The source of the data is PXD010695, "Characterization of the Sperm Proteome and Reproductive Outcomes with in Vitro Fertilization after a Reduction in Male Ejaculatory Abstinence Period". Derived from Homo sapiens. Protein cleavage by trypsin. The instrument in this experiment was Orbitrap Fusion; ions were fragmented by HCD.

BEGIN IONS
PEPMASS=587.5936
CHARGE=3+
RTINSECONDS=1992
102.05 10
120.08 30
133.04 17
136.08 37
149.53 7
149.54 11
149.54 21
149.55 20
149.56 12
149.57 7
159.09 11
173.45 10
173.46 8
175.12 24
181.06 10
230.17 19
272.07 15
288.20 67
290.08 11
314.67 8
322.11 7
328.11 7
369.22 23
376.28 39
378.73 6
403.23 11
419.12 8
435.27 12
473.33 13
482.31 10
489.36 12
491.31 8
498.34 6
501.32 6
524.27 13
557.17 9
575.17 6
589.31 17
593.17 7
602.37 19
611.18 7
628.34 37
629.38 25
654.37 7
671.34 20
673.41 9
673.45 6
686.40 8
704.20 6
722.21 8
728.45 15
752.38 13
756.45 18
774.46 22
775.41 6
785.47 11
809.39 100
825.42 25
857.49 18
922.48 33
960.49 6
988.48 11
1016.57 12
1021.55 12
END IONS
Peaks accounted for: 102.05: a1, 133.04: imm C(cam), 136.08: imm Y, 159.09: imm W, 175.12: y1, 272.07: b2-H2O, 288.20: y2, 290.08: b2, 322.11: int(SSM[+15.9949]), 403.23: y3, 419.12: b3, 575.17: b5-H2O, 589.31: y4, 722.21: b6-H2O, 752.38: y5, 809.39: y6, 922.48: y7, 1021.55: y8
Candidates, best first:
1. [+42.0106]-SC[+57.0215]ESSM[+15.9949]VLGYWDIR, probability 99%
Mods: acetylation on the N-terminus, carbamidomethylation on C2 and oxidation on M6; Molecular formula: C75H113N19O26S2; Mass error: +2.5 ppm; Intensity explained: 40%; Bonds covered: 10 of 13; Measured neutral mass: 1759.759 Da; Order not shown by the fragments: S1-C2, S4-M6
Likely also present: [+229.1629]-MYFPGYFPNELR, 3+, precursor 588.30. Ions: 524.27: b2, 628.34: y5, 671.34: b3, 775.41: y6, 825.42: b5, 988.48: b6